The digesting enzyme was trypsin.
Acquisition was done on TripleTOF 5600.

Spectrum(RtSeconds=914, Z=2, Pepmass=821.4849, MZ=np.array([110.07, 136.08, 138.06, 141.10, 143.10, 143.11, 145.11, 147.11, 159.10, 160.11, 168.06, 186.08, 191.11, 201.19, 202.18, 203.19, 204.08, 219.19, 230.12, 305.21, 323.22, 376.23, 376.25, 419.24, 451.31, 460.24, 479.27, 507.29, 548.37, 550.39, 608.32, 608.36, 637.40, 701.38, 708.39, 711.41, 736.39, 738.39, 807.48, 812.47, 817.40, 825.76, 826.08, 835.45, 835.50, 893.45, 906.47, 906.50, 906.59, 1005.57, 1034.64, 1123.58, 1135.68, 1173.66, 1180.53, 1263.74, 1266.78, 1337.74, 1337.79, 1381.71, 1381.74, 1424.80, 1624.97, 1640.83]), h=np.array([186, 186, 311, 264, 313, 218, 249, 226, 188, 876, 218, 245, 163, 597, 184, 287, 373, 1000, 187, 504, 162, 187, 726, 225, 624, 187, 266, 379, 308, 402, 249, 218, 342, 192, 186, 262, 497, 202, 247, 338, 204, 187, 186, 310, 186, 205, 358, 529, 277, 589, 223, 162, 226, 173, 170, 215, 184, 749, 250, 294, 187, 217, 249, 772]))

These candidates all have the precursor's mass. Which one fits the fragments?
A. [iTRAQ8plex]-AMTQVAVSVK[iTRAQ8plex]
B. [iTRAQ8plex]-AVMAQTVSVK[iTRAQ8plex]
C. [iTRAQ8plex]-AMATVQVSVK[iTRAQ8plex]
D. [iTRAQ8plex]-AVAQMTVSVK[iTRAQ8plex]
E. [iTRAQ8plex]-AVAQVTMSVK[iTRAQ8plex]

Option: A; peptide: [iTRAQ8plex]-AMTQVAVSVK[iTRAQ8plex]. Matched b and y ions by option: 10 for A, 5 for B, 7 for C, 5 for D and 4 for E.

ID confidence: very strong, 99%
Interpreted peaks: 376.25 = b1, 451.31 = y1, 1005.57 = b7, 906.50 = b6, 305.21 = cleaved tag, 736.39 = b4, 550.39 = y2, 507.29 = b2, 906.59 = y6, 1135.68 = y8, 1034.64 = y7, 1173.66 = b9-H2O